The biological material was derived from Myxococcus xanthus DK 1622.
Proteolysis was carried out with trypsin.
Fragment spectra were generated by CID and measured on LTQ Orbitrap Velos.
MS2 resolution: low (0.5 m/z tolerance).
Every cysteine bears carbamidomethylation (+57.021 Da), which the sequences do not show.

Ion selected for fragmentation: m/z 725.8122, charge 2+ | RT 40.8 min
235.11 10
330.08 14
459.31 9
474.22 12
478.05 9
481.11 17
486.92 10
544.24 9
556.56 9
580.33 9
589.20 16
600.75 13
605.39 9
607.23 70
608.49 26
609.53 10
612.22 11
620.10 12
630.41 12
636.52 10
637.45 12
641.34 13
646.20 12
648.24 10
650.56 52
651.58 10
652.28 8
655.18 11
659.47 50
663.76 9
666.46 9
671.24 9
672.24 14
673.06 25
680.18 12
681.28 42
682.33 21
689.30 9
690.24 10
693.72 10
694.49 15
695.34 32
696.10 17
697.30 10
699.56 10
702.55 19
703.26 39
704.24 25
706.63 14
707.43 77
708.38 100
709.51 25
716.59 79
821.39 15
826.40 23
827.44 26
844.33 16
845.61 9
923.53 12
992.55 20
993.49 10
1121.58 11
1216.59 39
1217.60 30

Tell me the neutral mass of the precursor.
M = (m/z − 1.00728) × 2 = 1449.610 Da.

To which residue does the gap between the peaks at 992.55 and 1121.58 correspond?
Peak-to-peak difference 129.03; matches glutamate (E), residue mass 129.04.

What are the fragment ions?
  235.11 y2+
  607.23 y5+
  821.39 y7+
  992.55 y9+
  1121.58 y10+
  330.08 b3+
  844.33 b8+
  1216.59 b11+
  659.47 b12++
  589.20 y5-H2O+
  612.22 b6-H2O+
  826.40 b8-H2O+
  827.44 b8-NH3+
  459.31 b4+ or y8-H2O++
  716.59 precursor-H2O++
  993.49 y9+ M+1
  1217.60 b11+ M+1

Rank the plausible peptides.
VDDEGNTIKDETD [very strong, 99%]